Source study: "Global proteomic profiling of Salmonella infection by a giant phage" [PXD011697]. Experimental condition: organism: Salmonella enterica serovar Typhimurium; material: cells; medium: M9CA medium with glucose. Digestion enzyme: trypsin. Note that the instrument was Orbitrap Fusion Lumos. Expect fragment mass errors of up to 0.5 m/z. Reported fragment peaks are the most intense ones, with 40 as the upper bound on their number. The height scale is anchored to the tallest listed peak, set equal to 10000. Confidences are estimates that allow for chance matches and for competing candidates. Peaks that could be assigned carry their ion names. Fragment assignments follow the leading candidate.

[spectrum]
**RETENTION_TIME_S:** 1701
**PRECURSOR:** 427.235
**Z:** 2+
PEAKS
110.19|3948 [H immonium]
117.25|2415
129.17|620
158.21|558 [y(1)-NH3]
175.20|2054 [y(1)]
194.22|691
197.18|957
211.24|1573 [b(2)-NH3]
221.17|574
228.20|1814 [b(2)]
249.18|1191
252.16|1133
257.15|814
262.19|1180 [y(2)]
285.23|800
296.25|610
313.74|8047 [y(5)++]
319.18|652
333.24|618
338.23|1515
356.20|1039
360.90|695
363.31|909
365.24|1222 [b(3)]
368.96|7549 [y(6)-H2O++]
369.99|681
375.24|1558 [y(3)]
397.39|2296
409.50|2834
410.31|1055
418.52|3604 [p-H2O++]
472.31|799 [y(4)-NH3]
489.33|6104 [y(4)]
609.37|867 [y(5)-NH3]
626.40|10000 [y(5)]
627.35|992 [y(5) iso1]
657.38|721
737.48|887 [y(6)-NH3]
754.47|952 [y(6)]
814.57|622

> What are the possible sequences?
VQHNLSR
Est. probability: 0.99

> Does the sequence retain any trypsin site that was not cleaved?
Missed cleavages: none.

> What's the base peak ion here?
m/z 626.40 corresponds to y(5), i.e. the last 5 residues (HNLSR), charge 1+.

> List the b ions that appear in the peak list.
b2 and b3.